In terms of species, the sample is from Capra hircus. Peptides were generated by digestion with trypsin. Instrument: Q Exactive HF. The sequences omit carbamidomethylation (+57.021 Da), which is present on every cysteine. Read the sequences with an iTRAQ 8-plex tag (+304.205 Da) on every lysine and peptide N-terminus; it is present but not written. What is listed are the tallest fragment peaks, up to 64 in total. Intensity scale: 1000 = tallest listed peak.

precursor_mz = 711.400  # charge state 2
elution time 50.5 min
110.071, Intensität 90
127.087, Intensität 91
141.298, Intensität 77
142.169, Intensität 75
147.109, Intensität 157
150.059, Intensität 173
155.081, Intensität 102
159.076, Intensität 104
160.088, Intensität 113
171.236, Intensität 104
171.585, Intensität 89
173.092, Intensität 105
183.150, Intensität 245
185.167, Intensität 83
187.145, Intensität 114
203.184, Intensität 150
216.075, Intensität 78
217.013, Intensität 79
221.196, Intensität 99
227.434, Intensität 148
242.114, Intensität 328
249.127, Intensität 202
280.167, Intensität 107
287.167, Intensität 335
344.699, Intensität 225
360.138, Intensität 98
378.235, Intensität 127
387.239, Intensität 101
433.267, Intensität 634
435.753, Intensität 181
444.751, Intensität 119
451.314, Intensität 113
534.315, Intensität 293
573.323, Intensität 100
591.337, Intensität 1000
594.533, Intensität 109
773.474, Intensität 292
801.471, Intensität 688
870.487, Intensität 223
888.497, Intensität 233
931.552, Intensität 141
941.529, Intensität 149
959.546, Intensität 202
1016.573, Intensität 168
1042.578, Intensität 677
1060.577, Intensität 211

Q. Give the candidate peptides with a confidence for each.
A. QTGPISATLVM
Confidence: confident
Close rivals: nothing close

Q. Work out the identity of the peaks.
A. [(127.087, "GP-CO internal"), (150.059, "y1"), (155.081, "GP internal"), (159.076, "TG internal"), (173.092, "AT internal"), (249.127, "y2"), (433.267, "b1"), (534.315, "b2"), (573.323, "b3-H2O"), (591.337, "b3"), (773.474, "a5"), (801.471, "b5"), (870.487, "b6-H2O"), (888.497, "b6"), (941.529, "b7-H2O"), (959.546, "b7"), (1042.578, "b8-H2O"), (1060.577, "b8")]

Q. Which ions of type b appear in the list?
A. b1, b2, b3, b5, b6, b7 and b8.

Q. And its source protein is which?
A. Fibulin-5 (FBLN5, A0A8C2P9U8), residues 414 to 424.

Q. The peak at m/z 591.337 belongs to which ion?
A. m/z 591.337 is due to b3, that is, the first 3 residues (QTG), charge 1+.